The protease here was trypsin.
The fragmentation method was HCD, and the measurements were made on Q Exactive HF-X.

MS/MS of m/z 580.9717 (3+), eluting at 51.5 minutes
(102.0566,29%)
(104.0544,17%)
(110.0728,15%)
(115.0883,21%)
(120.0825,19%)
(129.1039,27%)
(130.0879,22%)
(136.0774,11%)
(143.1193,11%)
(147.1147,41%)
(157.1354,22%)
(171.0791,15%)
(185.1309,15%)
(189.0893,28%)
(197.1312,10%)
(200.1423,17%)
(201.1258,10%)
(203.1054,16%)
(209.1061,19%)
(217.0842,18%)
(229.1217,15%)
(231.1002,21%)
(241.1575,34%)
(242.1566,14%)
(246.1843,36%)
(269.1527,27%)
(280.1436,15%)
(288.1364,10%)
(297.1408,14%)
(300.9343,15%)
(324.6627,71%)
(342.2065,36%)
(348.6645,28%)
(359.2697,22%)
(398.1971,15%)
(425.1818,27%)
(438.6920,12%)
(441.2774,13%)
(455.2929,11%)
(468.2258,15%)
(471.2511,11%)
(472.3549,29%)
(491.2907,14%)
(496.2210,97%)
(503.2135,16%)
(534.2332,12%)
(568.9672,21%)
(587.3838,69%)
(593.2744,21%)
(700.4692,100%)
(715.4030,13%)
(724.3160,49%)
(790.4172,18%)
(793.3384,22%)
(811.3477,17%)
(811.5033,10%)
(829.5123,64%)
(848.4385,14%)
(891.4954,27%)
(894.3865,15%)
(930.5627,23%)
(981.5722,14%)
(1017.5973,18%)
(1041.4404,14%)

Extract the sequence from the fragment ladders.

The neutral mass of the precursor (m/z 580.9717, 3+) is 1739.893 Da.

y ladder, read from the C-terminal end, beginning with water plus a proton (19.018):
y1 147.1147: +128.0969 = K
y2 246.1843: +99.0696 = V
y3 359.2697: +113.0854 = L/I
y4 472.3549: +113.0852 = L/I
y5 587.3838: +115.0289 = D
y6 700.4692: +113.0854 = L/I
y7 829.5123: +129.0431 = E
y8 930.5627: +101.0504 = T
y9 1017.5973: +87.0346 = S
Step from the final y ion to the whole peptide (MH+): 723.30 = an open gap

b series, read from the N-terminus, starting from a proton (1.007):
b2 217.0842: +216.0769 = tentatively C + L/I, or D + T, or E + S, order unknown
b4 425.1818: +208.0976 = tentatively A + H, order unknown
b5 496.2210: +71.0392 = A
b6 593.2744: +97.0534 = P
b7 724.3160: +131.0416 = M
b8 811.3477: +87.0317 = S
b10 1041.4404: +230.0927 = tentatively E + T, or M + V, order unknown

What the steps support is [gap 216.0769][gap 208.0976]APMSTELDLLVK; they leave the rest open. Mass does not tell L from I, so L stands for either.

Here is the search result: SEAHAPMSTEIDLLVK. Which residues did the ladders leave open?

SE accounts for the 216.0769 gap (calc. 216.075).
AH accounts for the 208.0976 gap (calc. 208.096).
Whole peptide: calculated 1739.876 Da, measured 1739.893.

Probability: 99%
Peaks accounted for:
700.4692	y6
496.2210	b5
587.3838	y5
829.5123	y7
724.3160	b7
147.1147	y1
342.2065	internal IDL
246.1843	y2
472.3549	y4
102.0566	immonium E
189.0893	a2
425.1818	b4
129.1039	y1-18
930.5627	y8
793.3384	b8-18
130.0879	y1-17
359.2697	y3
231.1002	internal TE
593.2744	b6
209.1061	internal AH
1017.5973	y9
217.0842	b2
104.0544	immonium M
811.3477	b8
203.1054	internal TE-28
468.2258	a5
110.0728	immonium H
894.3865	b9-18
280.1436	internal AHA
229.1217	internal ID
1041.4404	b10
297.1408	b6^2
441.2774	internal DLLV
455.2929	internal IDLL
471.2511	internal EIDL
288.1364	b6-18^2
811.5033	y7-18
201.1258	internal ID-28